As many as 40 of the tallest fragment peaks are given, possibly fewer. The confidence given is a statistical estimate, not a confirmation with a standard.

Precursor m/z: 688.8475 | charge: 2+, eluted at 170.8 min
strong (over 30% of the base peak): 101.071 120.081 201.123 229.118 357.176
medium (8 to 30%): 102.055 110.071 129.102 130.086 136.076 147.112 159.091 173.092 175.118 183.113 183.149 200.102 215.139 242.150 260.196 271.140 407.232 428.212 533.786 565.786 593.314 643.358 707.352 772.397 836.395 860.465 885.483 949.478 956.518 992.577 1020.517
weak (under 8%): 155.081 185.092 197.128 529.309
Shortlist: {"DLQALENWM[Oxidation]LK": "99%"}
Modifications: oxidation on M9
Formula: C61H97N15O19S
Precursor mass error: -0.1 ppm
Bonds covered: 9 of 10
Taxon: Danio rerio
Neutral mass: 1375.680 Da
Explained peaks: imm Q at 101.071 | imm E at 102.055 | y1-H2O at 129.102 | y1-NH3 at 130.086 | y1 at 147.112 | imm W at 159.091 | internal QA at 200.102 | a2 at 201.123 | b2 at 229.118 | internal LQ at 242.150 | y2 at 260.196 | b3 at 357.176 | y3 at 407.232 | b4 at 428.212 | y4-CH4SO at 529.309 | y9-H2O 2+ at 565.786 | y4 at 593.314 | y5-CH4SO at 643.358 | y5 at 707.352 | y6-CH4SO at 772.397 | y6 at 836.395 | y7-CH4SO at 885.483 | y7 at 949.478 | y8-CH4SO at 956.518 | y8 at 1020.517

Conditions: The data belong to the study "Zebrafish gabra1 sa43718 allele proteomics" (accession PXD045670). Source organism: Danio rerio. Sample details: material: whole brain homogenate. Enzyme used for proteolysis: trypsin. The mass spectrometer was Q Exactive.